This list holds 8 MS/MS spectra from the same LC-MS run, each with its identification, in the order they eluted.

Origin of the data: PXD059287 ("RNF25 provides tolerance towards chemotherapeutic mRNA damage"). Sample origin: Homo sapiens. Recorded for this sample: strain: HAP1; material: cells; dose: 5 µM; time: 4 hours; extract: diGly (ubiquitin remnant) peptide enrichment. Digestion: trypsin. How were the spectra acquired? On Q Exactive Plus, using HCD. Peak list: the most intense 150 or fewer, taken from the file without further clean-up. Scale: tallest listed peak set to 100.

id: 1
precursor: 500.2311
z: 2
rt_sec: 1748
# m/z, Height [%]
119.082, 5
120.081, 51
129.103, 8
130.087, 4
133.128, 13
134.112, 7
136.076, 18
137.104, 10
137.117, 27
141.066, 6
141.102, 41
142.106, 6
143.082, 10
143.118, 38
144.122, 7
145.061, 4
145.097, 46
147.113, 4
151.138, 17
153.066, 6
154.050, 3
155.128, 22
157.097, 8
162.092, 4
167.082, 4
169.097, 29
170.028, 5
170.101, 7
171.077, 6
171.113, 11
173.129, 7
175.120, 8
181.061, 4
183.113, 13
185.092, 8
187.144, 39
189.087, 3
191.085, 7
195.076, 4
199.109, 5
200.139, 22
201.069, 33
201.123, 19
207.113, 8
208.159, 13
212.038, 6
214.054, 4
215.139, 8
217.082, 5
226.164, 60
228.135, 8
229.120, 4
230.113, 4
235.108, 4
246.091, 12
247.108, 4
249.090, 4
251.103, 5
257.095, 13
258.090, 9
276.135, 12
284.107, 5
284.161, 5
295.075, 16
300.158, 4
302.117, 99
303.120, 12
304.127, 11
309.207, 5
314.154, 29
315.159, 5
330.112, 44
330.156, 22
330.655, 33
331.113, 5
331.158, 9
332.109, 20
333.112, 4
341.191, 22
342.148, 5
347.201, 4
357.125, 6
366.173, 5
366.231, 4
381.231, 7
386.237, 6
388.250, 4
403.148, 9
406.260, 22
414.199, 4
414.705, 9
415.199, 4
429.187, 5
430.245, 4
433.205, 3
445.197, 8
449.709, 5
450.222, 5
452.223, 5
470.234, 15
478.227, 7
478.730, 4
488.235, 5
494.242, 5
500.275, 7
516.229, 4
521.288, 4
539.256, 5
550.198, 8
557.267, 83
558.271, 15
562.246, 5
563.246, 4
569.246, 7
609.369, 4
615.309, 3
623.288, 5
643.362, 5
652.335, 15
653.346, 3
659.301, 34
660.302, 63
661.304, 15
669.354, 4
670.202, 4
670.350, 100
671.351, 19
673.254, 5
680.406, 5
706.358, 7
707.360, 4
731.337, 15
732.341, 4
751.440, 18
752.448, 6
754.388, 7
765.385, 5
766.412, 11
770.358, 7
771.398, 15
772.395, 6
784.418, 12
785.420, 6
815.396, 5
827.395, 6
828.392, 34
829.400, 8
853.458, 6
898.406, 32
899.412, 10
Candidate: TC[+125.0477]LSEDAK[+8.0142] [very likely]
Peak identities: y1 +K[+8.0142] 155.128, y2 +A 226.164, y3 +D 341.191, y4 +E 470.234, y5 +S 557.267, y6 +L 670.350, y7 +C[+125.0477] 898.406, y7²⁺ 449.709, b2 +TC[+125.0477] 330.112, y1-H2O 137.117, y4-H2O 452.223, y5-H2O 539.256, y6-H2O 652.335, a2 302.117, a3 415.199, SED internal 332.109, SEDA internal 403.148, a2+i 303.120, b2+i 331.113, SED internal+i 333.112, y5+i 558.271, y6+i 671.351, y7+i 899.412

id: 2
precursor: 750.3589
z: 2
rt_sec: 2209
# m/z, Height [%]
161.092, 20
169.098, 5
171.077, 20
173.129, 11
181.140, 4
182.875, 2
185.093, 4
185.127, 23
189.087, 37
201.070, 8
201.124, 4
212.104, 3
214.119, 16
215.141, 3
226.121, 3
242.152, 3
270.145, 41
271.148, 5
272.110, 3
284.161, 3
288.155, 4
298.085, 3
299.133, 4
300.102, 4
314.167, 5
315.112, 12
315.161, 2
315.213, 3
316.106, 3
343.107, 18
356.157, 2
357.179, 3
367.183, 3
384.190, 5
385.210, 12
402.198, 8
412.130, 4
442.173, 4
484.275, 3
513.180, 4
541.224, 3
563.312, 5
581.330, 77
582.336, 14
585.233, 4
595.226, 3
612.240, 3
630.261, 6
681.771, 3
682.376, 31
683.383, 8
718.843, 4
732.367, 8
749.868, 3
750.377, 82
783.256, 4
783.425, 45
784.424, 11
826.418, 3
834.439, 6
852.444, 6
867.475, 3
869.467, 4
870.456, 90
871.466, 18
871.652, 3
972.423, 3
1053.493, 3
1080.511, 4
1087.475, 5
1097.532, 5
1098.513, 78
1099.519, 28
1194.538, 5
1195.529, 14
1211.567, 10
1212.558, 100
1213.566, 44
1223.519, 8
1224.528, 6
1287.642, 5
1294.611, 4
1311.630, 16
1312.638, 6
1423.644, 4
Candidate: STVNC[+125.0477]STTPVAER[+10.0083] [very likely]
Peak identities: y1 +R[+10.0083] 185.127, y2 +E 314.167, y3 +A 385.210, y4 +V 484.275, y5 +P 581.330, y6 +T 682.376, y7 +T 783.425, y8 +S 870.456, y9 +C[+125.0477] 1098.513, y10 +N 1212.558, y11 +V 1311.630, b2 +ST 189.087, b3 +V 288.155, b4 +N 402.198, b5 +C[+125.0477] 630.261, y8-H2O 852.444, y9-H2O 1080.511, y10-H2O 1194.538, y10-NH3 1195.529, b2-H2O 171.077, b3-H2O 270.145, b4-H2O 384.190, b5-H2O 612.240, a2 161.092, TV-CO internal 173.129, TV internal 201.124, VN internal 214.119, NC[+125.0477]-CO internal 315.112, NC[+125.0477] internal 343.107, VNC[+125.0477] internal 442.173, b3-H2O+i 271.148, y5+i 582.336, y6+i 683.383, y7+i 784.424, y8+i 871.466, y9+i 1099.519, y10+i 1213.566, y11+i 1312.638

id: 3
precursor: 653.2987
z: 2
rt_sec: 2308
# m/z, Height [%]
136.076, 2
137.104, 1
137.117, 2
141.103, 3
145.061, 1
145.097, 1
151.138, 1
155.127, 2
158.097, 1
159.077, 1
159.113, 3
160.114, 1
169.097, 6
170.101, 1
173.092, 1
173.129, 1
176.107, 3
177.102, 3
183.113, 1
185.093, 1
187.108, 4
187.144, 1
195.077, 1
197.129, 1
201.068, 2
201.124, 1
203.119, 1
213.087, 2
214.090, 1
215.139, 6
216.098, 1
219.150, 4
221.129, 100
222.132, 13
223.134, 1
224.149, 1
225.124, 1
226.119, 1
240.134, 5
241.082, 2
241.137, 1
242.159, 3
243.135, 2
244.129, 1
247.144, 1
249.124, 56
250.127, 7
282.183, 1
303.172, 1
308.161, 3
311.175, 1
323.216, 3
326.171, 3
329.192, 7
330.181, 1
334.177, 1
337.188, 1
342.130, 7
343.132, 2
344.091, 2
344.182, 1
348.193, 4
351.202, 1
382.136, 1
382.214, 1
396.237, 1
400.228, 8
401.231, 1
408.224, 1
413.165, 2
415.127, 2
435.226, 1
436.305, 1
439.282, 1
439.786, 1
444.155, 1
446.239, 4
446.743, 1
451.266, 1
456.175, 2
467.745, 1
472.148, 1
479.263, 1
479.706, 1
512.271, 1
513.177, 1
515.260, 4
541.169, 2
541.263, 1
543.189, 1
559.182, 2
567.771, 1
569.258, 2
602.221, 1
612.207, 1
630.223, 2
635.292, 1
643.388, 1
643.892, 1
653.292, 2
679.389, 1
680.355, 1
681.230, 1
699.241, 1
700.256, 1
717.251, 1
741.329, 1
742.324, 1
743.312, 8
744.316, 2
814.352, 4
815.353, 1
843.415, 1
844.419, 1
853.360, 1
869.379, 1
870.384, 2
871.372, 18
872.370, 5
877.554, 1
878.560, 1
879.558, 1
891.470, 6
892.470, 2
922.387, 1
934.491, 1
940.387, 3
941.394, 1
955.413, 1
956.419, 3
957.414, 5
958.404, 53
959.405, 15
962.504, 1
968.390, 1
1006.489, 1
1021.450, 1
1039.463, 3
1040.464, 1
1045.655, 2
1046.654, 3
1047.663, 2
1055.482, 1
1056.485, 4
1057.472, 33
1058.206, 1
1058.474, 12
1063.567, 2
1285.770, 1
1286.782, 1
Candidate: TFVSGAC[+125.0477]DASSK[+8.0142] [very likely]
Peak identities: y1 +K[+8.0142] 155.127, y2 +S 242.159, y3 +S 329.192, y4 +A 400.228, y5 +D 515.260, y6 +C[+125.0477] 743.312, y7 +A 814.352, y8 +G 871.372, y9 +S 958.404, y9²⁺ 479.706, y10 +V 1057.472, b2 +TF 249.124, b3 +V 348.193, b4 +S 435.226, y1-H2O 137.117, y2-H2O 224.149, y8-H2O 853.360, y9-H2O 940.387, y10-H2O 1039.463, b3-H2O 330.181, a2 221.129, SG internal 145.061, AS internal 159.077, VS-CO internal 159.113, VS-H2O internal 169.097, VS internal 187.108, SGA internal 216.098, FV-CO internal 219.150, VSG-H2O internal 226.119, VSG internal 244.129, FV internal 247.144, FVS internal 334.177, C[+125.0477]D internal 344.091, AC[+125.0477]D internal 415.127, SGAC[+125.0477] internal 444.155, GAC[+125.0477]D internal 472.148, VS-H2O internal+i 170.101, a2+i 222.132, a2+2i 223.134, b2+i 250.127, y4+i 401.231, y6+i 744.316, y7+i 815.353, y8+i 872.370, y9-H2O+i 941.394, y9+i 959.405, y10-H2O+i 1040.464, y10+i 1058.474

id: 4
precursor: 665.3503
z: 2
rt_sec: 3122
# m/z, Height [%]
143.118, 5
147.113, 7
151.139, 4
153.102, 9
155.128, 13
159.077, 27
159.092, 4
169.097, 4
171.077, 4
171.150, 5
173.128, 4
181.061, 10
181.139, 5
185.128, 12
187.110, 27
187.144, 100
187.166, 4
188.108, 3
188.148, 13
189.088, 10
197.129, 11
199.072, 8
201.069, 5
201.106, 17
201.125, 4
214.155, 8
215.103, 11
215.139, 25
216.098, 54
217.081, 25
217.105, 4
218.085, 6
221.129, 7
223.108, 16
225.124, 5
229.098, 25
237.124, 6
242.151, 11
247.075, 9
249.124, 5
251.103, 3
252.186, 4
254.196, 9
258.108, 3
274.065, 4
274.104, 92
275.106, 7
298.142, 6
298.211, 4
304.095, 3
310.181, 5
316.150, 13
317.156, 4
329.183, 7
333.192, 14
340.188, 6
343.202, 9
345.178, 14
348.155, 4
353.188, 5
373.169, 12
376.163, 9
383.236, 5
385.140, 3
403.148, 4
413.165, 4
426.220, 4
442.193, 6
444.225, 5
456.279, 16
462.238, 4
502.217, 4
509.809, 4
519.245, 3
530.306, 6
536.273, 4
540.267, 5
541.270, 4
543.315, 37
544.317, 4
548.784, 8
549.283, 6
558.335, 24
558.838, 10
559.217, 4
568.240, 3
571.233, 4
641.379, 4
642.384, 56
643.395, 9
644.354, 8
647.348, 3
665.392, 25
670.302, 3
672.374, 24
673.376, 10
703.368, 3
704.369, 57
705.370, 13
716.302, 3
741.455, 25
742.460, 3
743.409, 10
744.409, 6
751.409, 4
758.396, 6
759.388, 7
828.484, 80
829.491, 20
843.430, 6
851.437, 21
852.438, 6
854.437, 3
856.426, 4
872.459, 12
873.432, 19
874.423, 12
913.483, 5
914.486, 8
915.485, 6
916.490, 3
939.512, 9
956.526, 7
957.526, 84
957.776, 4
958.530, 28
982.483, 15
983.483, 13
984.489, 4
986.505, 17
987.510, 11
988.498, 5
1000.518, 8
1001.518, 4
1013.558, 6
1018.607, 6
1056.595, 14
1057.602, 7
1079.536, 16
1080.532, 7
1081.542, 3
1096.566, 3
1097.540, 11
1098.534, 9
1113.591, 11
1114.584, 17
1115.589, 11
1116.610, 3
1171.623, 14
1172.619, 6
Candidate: SADVESVVSGTLR(+10.01) [near certain]
Peak identities: y1 +R(+10.01) 185.128, y2 +L 298.211, y4 +GT 456.279, y5 +S 543.315, y6 +V 642.384, y7 +V 741.455, y8 +S 828.484, y9 +E 957.526, y10 +V 1056.595, y11 +D 1171.623, b2 +SA 159.077, b3 +D 274.104, b4 +V 373.169, b5 +E 502.217, b9 874.423, y9-H2O 939.512, b6-H2O 571.233, b7-H2O 670.302, a4 345.178, VES-H2O internal 298.142, VES internal 316.150, VVSG internal 343.202, b3+i 275.106, VES internal+i 317.156, y5+i 544.317, y7+i 742.460, y8+i 829.491, y9+i 958.530, y10+i 1057.602, y11+i 1172.619

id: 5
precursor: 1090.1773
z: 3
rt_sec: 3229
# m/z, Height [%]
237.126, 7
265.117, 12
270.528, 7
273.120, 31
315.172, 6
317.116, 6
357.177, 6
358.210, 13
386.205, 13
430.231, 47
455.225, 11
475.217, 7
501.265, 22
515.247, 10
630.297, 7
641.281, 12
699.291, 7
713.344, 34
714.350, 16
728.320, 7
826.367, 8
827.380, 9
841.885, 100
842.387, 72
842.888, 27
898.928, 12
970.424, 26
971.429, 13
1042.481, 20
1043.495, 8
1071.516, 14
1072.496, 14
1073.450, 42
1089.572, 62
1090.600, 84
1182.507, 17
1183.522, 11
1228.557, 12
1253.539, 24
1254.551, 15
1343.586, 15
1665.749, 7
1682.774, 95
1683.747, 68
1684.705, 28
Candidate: ASNLENSTYDLYTIPK(+114.04)DADSQNPDAPEGK isolated at M+1 [very likely]
Peak identities: y4 430.231, y5 +A 501.265, y7 +PD 713.344, y7²⁺ 357.177, y8 +N 827.380, y10 +SQ 1042.481, y12 +AD 1228.557, y13 +D 1343.586, y15²⁺ +PK(+114.04) 841.885, b3 +ASN 273.120, b4 +L 386.205, b5 +E 515.247, b15 1682.774, y3-H2O 315.172, b7-NH3 699.291, b15-NH3 1665.749, a4 358.210, TY-CO internal 237.126, TY internal 265.117, PK(+114.04)D internal 455.225, PK(+114.04)DADS internal 728.320, y7+i 714.350, y15²⁺+i 842.387, y15²⁺+2i 842.888

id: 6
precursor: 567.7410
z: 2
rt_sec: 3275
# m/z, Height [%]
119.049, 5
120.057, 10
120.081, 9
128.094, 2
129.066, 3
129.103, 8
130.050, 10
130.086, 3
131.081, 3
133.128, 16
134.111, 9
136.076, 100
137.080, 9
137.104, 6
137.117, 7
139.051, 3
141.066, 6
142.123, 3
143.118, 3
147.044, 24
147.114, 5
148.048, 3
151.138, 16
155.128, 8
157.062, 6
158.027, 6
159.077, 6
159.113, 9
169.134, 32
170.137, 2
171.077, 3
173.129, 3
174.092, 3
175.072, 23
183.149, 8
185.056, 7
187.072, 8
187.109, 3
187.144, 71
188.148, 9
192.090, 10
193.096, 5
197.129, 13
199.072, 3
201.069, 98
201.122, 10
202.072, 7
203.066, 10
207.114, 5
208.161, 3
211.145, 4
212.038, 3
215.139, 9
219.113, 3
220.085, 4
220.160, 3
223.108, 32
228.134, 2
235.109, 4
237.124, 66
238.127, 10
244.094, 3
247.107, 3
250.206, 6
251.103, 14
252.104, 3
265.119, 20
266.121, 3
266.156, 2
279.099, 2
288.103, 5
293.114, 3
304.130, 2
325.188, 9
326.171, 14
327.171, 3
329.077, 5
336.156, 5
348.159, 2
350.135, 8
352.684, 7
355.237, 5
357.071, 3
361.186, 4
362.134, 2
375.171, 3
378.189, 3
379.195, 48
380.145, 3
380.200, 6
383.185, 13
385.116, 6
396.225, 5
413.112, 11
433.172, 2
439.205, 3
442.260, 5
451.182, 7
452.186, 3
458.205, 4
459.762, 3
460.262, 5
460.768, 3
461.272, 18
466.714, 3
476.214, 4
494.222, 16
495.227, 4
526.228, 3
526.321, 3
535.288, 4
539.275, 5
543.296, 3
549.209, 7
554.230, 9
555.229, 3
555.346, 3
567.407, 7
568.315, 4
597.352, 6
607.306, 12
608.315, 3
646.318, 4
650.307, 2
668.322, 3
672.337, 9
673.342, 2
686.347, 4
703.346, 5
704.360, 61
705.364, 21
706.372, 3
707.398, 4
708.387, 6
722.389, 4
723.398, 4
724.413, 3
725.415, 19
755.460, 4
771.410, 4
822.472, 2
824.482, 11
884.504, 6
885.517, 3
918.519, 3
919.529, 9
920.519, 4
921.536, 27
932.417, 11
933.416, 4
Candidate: DSC[+125.0477]PLDC[+125.0477]K[+4.0251] [very likely]
Peak identities: y1 +K[+4.0251] 151.138, y2 +C[+125.0477] 379.195, y3 +D 494.222, y4 +L 607.306, y5 +P 704.360, y5²⁺ 352.684, y6 +C[+125.0477] 932.417, y6²⁺ 466.714, b2 +DS 203.066, y1-H2O 133.128, y1-NH3 134.111, y2-H2O 361.186, y3-H2O 476.214, y5-H2O 686.347, b2-H2O 185.056, b3-H2O 413.112, a2 175.072, y2+i 380.200, y3+i 495.227, y5+i 705.364, y5+2i 706.372, y6+i 933.416

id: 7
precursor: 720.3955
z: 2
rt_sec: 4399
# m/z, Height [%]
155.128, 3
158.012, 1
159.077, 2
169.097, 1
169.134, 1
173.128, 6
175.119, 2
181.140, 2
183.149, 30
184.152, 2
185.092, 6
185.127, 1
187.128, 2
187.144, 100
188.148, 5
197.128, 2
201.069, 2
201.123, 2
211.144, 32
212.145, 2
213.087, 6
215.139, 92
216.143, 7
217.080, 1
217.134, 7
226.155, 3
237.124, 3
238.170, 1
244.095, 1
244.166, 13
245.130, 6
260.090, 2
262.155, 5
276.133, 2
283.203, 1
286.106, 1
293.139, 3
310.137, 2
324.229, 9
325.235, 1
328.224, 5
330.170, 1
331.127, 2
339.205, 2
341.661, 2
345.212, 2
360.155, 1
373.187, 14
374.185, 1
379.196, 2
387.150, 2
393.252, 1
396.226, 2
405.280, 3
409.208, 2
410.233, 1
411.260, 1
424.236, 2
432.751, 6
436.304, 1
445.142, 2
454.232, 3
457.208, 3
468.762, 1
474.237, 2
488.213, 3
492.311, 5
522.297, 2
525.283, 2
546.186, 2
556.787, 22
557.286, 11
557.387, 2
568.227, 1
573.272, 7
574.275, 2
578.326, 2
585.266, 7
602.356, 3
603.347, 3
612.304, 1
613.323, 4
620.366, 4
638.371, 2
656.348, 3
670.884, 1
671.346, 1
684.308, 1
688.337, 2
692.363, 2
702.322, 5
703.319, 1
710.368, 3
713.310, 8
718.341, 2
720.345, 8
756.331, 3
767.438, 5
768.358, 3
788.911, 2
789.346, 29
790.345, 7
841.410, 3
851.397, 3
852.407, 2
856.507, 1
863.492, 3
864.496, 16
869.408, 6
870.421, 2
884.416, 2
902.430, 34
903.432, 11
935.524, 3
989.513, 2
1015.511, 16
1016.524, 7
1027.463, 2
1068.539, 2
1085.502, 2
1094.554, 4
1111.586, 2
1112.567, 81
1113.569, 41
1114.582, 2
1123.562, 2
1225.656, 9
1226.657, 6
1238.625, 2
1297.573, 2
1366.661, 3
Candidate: TIIPLISQ[+0.9840]C[+125.0477]TPK [very likely]
Peak identities: y2 +PK 244.166, y3 +T 345.212, y4 +C[+125.0477] 573.272, y6 +SQ[+0.9840] 789.346, y7 +I 902.430, y8 +L 1015.511, y9 +P 1112.567, y9²⁺ 556.787, y10 +I 1225.656, y10²⁺ 613.323, b2 +TI 215.139, b3 +I 328.224, y2-H2O 226.155, y5-H2O 684.308, y7-H2O 884.416, y9-H2O 1094.554, b2-H2O 197.128, a2 187.144, IS-CO internal 173.128, IP-CO internal 183.149, IS internal 201.123, IP internal 211.144, SQ[+0.9840] internal 217.080, IIP internal 324.229, PLIS internal 411.260, SQ[+0.9840]C[+125.0477] internal 445.142, SQ[+0.9840]C[+125.0477]T internal 546.186, PLISQ[+0.9840]C[+125.0477] internal 768.358, IP-CO internal+i 184.152, a2+i 188.148, IP internal+i 212.145, b2+i 216.143, IIP internal+i 325.235, y9²⁺+i 557.286, y4+i 574.275, y6+i 790.345, y7+i 903.432, y9+i 1113.569, y9+2i 1114.582, y10+i 1226.657

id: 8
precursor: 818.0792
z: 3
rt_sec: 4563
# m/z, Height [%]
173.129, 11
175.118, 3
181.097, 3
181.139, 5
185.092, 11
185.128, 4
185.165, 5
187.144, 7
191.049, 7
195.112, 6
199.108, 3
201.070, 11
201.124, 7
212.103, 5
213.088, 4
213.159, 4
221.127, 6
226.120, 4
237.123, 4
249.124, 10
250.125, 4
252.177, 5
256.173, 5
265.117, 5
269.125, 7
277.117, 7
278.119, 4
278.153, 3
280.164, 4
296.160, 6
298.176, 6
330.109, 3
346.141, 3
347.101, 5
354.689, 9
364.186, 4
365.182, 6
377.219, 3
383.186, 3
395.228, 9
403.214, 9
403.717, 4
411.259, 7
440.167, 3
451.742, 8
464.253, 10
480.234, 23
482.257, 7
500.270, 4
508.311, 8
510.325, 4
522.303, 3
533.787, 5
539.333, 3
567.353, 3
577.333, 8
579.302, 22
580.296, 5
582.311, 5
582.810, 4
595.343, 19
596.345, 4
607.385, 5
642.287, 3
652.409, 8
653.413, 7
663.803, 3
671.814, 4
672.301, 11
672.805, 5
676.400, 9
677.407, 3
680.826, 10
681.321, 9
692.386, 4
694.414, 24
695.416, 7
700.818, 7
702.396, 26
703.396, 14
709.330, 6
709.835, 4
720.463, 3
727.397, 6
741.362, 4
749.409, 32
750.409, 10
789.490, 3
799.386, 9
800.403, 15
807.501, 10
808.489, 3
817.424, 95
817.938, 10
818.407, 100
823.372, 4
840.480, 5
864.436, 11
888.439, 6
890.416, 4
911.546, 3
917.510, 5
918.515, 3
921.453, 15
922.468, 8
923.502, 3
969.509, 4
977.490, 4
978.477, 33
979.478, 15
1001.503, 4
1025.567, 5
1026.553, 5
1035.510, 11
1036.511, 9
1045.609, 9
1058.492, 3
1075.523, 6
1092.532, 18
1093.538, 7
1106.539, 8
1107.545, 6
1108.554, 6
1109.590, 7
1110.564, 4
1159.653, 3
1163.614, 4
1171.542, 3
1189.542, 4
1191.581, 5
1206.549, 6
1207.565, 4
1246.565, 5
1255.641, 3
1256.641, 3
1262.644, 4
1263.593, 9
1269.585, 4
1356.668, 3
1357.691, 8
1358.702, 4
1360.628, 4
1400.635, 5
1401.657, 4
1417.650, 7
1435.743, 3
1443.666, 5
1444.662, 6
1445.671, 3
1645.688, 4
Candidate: SPPTVLVIC[+125.0477]GPGNNGGDGLVC[+125.0477]AR[+6.0201] [very likely]
Peak identities: y1 +R[+6.0201] 181.139, y2 +A 252.177, y3 +C[+125.0477] 480.234, y4 +V 579.302, y5 +L 692.386, y6 +G 749.409, y7 +D 864.436, y8 +G 921.453, y9 +G 978.477, y10 +N 1092.532, y11 +N 1206.549, y12 +G 1263.593, y13 +P 1360.628, y13²⁺ 680.826, y14 +G 1417.650, y14²⁺ 709.330, y15 +C[+125.0477] 1645.688, y15²⁺ 823.372, y19²⁺ 1035.510, b2 +SP 185.092, b4 +PT 383.186, b5 +V 482.257, b6 +L 595.343, b7 +V 694.414, b8 +I 807.501, y11-NH3 1189.542, y12-NH3 1246.565, y13-H2O²⁺ 671.814, y13-NH3²⁺ 672.301, y14-NH3 1400.635, y14-NH3²⁺ 700.818, b4-H2O 365.182, b5-H2O 464.253, b6-H2O 577.333, b7-H2O 676.400, b8-H2O 789.490, a6 567.353, TV-CO internal 173.129, PT-H2O internal 181.097, VL-CO internal 185.165, PP internal 195.112, PT internal 199.108, TV internal 201.124, GPG internal 212.103, VL internal 213.159, PGN internal 269.125, PTV-H2O internal 280.164, PPT internal 296.160, PTV internal 298.176, PPTV internal 395.228, PTVL internal 411.259, PPTVL internal 508.311, PTVLV internal 510.325, PPTVLV internal 607.385, b6+i 596.345, y13-NH3²⁺+i 672.805, b7-H2O+i 677.407, y13²⁺+i 681.321, b7+i 695.416, y14²⁺+i 709.835, y6+i 750.409, y9+i 979.478, y10+i 1093.538